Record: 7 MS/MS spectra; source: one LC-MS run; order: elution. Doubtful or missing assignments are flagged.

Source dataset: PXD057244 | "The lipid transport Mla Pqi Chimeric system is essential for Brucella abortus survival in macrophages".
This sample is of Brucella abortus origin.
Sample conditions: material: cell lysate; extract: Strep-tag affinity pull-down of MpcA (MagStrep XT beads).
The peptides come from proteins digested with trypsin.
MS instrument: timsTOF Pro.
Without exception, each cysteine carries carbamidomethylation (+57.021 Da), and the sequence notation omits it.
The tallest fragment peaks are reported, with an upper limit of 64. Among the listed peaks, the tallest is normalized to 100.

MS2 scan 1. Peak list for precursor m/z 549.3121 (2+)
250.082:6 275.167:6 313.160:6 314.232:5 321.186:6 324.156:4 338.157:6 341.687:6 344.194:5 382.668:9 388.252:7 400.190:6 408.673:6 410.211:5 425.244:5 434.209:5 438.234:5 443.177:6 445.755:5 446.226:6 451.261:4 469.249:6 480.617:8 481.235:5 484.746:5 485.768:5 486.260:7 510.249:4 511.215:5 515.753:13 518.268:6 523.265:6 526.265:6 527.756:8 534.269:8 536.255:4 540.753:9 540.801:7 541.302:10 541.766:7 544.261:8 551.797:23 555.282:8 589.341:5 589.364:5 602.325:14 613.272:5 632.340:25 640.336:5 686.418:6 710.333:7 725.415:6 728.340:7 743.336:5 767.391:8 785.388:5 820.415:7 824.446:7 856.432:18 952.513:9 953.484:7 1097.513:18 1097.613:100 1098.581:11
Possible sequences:
  KLAEHMLQK	very likely
PTMs: none; Mass error: +3.0 ppm; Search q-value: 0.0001; Species: Brucella abortus; Observed mass: 1096.610 Da; Residues whose order the peaks leave open: K1-L2, E4-M6, Q8-K9
Fragment matches:
y2 275.167
y3 388.252
y6 785.388
y7 856.432
y6-18 767.391
b4-17 425.244
precursor-17^2+ 540.801
precursor 1097.613

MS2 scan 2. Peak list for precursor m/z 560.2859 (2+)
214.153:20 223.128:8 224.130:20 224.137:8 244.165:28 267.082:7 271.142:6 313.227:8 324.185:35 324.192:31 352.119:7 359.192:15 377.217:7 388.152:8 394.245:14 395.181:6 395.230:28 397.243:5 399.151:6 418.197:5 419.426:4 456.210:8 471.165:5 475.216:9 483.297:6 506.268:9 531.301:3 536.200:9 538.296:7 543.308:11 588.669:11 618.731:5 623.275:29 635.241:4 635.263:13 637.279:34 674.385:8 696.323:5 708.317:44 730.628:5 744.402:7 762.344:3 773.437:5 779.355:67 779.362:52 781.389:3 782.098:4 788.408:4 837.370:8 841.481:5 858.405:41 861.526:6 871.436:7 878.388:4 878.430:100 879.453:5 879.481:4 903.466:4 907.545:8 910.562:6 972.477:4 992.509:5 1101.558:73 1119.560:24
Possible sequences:
  QIVAAYDDPK	near certain
PTMs: none; Mass error: -3.2 ppm; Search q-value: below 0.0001; Species: Brucella abortus; Observed mass: 1118.557 Da; Residues whose order the peaks leave open: Q1-I2, Y6-D7, P9-K10
Fragment matches:
y2 244.165
y3 359.192
y5 637.279
y6 708.317
y7 779.355
y8 878.430
y4-18 456.210
b2-18 224.137
b3-17 324.192
b4-18 394.245
b4-17 395.230
a2 214.153
precursor 1119.560

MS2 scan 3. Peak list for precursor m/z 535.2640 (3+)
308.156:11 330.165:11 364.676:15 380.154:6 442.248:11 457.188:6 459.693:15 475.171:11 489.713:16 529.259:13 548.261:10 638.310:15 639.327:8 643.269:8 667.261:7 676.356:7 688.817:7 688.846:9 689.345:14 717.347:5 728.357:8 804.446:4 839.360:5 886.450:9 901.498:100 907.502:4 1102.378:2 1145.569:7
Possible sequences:
  DLTEEDPKEIEASK	very likely
PTMs: none; Mass error: +4.8 ppm; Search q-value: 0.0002; Species: Brucella abortus; Observed mass: 1602.770 Da; Residues whose order the peaks leave open: D1-T3, E5-D6, E9-K14
Fragment matches:
y6 676.356
y7 804.446
y8 901.498
y10 1145.569
b3 330.165
y8-18^2+ 442.248
precursor-18^3+ 529.259

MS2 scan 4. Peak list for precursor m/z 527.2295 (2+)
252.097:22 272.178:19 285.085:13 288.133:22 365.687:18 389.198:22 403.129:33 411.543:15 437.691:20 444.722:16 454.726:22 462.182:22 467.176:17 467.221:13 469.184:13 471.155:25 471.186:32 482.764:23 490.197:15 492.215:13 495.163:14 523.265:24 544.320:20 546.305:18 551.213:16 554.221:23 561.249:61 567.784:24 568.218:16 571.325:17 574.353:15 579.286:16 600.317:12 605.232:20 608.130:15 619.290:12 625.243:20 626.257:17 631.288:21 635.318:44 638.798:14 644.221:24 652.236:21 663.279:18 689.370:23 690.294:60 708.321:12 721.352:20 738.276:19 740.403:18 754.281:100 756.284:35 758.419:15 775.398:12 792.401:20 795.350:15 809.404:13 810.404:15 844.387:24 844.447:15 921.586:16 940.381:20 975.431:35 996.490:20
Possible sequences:
  LWEGDMM(+15.99)R	toss-up
  LWEGDM(+15.99)MR	toss-up
Positional isomers that this scan does not fully resolve.
Species: Brucella abortus; Observed mass: 1052.444 Da
Fragment matches (best match):
y4 568.218
y5 625.243
y6 754.281
y7 940.381
y3-64 389.198
y5-64 561.249
y7-17^2+ 462.182
a2 272.178

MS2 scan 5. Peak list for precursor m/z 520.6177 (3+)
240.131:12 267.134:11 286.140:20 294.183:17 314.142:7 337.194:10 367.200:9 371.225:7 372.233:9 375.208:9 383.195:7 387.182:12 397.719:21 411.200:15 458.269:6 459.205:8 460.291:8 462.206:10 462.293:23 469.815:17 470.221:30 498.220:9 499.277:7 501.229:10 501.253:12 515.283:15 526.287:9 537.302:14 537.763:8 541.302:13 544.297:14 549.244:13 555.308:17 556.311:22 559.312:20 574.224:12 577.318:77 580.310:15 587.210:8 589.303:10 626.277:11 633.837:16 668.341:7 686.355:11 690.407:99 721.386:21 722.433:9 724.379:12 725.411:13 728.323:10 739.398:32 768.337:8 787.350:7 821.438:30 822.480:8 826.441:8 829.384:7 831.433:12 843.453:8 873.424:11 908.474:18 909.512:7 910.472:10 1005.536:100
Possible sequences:
  LKEPSPSMLDTLTK	near certain
PTMs: none; Mass error: +2.3 ppm; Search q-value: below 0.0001; Species: Brucella abortus; Observed mass: 1558.831 Da; Residues whose order the peaks leave open: L1-E3, P4-S5, T11-K14
Fragment matches:
y4 462.293
y5 577.318
y6 690.407
y7 821.438
y8 908.474
y9 1005.536
b3 371.225
b5 555.308
b7 739.398
y5-18 559.312
y6-17^2+ 337.194
b5-18 537.302
b7-18 721.386

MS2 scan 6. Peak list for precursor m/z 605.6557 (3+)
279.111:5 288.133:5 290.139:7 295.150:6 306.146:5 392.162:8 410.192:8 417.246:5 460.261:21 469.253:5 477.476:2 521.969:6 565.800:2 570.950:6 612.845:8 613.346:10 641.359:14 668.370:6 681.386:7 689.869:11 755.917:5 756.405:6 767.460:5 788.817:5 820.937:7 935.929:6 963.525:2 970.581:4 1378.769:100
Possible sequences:
  ASFMPGPGTPVIDKLER	very likely
PTMs: none; Mass error: +3.1 ppm; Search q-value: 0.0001; Species: Brucella abortus; Observed mass: 1813.945 Da; Residues whose order the peaks leave open: A1-F3, P7-K14
Fragment matches:
y3 417.246
y11^2+ 612.845
y12^2+ 641.359
y13 1378.769
b3 306.146
b15^2+ 756.405
b16^2+ 820.937
y13-17^2+ 681.386
b3-18 288.133
y11^2+ M+1 613.346

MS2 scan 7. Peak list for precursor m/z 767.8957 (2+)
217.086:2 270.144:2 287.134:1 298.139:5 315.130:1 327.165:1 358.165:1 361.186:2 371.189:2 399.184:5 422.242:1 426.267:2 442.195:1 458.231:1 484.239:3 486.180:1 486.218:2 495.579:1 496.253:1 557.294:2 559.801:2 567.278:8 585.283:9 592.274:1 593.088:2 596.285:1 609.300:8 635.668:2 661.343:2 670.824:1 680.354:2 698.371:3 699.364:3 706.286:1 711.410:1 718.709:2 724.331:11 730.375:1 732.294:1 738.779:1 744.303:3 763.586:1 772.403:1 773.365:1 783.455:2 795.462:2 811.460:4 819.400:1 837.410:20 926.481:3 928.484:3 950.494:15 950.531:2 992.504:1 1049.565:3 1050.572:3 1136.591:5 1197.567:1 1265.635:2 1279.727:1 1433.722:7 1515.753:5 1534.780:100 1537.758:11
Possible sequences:
  TPAESVLIDSFAER	near certain
PTMs: none; Mass error: +6.1 ppm; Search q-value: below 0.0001; Species: Brucella abortus; Observed mass: 1533.777 Da; Residues whose order the peaks leave open: P2-A3, S10-R14
Fragment matches:
y5 609.300
y6 724.331
y7 837.410
y8 950.494
y9 1049.565
y10 1136.591
y11 1265.635
y13 1433.722
b3 270.144
b4 399.184
b5 486.218
b6 585.283
b7 698.371
b8 811.460
b9 926.481
y2-17 287.134
y5-17 592.274
y7-18 819.400
y10-18^2+ 559.801
b6-18 567.278
b7-18 680.354
a6 557.294
a8 783.455
precursor 1534.780
PAE internal 298.139
PAESV internal 484.239
y9 M+1 1050.572